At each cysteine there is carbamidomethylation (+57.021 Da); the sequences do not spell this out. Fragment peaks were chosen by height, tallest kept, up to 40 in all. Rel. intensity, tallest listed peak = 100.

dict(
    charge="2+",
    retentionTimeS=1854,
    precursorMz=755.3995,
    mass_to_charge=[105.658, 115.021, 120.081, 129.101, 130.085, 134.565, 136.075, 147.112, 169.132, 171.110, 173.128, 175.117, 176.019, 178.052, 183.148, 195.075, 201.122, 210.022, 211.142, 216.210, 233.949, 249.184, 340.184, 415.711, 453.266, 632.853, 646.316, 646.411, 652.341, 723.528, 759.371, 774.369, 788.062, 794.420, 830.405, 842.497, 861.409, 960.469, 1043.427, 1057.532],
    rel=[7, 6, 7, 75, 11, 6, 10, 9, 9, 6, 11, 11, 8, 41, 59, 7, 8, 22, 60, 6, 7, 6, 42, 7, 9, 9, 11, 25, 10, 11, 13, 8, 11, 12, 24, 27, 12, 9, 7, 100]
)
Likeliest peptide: LPIEPVSQASANQR [90%]
Molecular formula: C64H108N20O22
Monoisotopic mass: 1508.7947 Da
Precursor mass error: -6.8 ppm
Explained intensity: 42%
Bonds covered: 6 of 13
Protein: RNA helicase (hrpA, Q9RKJ4)
Protein positions: 385-398
Protein's organism: Streptomyces coelicolor
Neutral mass: 1508.784 Da
Annotated peaks:
175.117 → y1
646.316 → y6
861.409 → y8
960.469 → y9
1057.532 → y10
211.142 → b2
453.266 → b4
183.148 → a2
340.184 → int PIE

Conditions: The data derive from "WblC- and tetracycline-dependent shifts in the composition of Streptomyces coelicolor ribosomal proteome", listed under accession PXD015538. The sample was sourced from Streptomyces coelicolor A3(2). Experimental condition: strain: A3(2); material: 70S ribosome fraction; genotype: wild type; treatment: untreated. The digestion used trypsin. Peptides were fragmented with HCD and the spectra were recorded on Q Exactive.